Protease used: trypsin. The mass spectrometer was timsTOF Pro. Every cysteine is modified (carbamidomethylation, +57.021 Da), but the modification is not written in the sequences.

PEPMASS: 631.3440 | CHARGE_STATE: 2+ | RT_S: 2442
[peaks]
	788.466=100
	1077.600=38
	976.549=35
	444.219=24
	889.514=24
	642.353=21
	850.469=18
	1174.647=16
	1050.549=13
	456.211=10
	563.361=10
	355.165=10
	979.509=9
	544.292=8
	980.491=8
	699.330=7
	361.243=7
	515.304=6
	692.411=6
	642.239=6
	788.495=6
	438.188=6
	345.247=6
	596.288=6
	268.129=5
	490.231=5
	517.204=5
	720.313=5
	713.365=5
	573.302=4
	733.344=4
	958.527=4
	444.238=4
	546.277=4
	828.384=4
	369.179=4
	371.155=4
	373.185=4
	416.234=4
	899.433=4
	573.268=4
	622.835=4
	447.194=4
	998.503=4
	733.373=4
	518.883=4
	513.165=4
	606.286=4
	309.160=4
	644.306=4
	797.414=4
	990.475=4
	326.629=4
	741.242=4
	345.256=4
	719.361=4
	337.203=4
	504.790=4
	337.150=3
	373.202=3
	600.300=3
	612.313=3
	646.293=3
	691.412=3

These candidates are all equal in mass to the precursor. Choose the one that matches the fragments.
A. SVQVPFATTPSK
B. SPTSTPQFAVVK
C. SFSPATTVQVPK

B fits best.

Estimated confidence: near certain
Assigned peaks:
b3-18: 268.129
y3: 345.247
b4-18: 355.165
internal PQF: 373.185
b5-18: 456.211
y5: 563.361
precursor-17^2+: 622.835
y6: 691.412
b7: 699.330
y7: 788.466
b8-18: 828.384
y8: 889.514
b9-18: 899.433
y9-18: 958.527
y9: 976.549
b10-18: 998.503
y10: 1077.600
y11: 1174.647